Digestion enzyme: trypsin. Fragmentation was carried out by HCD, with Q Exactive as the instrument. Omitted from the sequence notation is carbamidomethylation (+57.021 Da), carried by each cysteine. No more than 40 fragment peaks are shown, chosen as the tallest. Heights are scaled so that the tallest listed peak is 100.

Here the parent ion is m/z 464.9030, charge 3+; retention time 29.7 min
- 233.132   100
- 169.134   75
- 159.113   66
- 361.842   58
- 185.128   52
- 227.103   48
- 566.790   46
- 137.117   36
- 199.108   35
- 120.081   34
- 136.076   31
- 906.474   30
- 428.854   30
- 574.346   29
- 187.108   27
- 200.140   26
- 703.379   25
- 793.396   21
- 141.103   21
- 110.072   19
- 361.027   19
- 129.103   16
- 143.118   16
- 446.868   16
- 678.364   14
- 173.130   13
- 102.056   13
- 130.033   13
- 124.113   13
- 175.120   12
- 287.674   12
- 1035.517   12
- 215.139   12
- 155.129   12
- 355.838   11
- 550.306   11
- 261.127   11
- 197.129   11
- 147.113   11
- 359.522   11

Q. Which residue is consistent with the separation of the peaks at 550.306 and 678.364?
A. Subtraction gives 128.058, which matches the residue mass of glutamine (Q) (128.059).

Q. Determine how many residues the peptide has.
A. It contains 11 residues.

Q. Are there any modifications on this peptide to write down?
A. Yes, it has oxidation on M1, a heavy SILAC label on K9 and a heavy SILAC label on R11.

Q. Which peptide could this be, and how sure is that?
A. M[Oxidation]LPEIDQNK[Label:13C(6)15N(2)]DR[Label:13C(6)15N(4)]
Chance of being right: 99%

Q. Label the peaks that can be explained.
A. y1 (185.13); y4 (550.31); y5 (678.36); y6 (793.40); y7 (906.47); y8 (1035.52); y9 2+ (566.79); b2 (261.13); b2-CH4SO (197.13); a2 (233.13); E immonium (102.06)

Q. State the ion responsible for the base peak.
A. The ion a2 accounts for m/z 233.132: the first 2 residues (ML), charge 1+, minus CO.

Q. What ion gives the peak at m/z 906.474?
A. Peak at m/z 906.474, assigned y7: the last 7 residues (IDQNKDR), charge 1+.